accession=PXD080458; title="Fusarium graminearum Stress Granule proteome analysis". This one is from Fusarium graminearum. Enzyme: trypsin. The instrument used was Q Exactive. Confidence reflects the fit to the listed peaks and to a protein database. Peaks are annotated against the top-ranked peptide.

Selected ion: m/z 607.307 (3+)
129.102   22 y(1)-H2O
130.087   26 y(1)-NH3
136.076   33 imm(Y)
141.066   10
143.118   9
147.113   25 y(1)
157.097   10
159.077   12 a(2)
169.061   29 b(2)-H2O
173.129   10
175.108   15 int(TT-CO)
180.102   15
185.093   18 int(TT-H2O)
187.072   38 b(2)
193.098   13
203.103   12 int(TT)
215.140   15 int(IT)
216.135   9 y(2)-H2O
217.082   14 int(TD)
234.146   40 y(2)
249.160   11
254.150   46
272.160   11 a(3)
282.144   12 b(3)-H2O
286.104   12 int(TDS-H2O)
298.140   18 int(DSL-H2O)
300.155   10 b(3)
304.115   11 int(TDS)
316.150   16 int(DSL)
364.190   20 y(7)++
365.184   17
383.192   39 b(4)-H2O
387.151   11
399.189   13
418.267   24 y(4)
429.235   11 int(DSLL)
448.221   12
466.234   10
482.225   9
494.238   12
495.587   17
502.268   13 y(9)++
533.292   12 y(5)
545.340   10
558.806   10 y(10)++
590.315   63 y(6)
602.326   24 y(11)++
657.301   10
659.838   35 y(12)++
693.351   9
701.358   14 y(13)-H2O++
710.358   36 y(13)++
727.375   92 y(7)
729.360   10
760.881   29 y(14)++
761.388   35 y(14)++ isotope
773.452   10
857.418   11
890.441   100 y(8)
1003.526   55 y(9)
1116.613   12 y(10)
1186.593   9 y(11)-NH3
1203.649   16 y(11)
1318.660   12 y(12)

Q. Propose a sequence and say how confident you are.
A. EGITTDSLLYHGDALSK
ID confidence: very high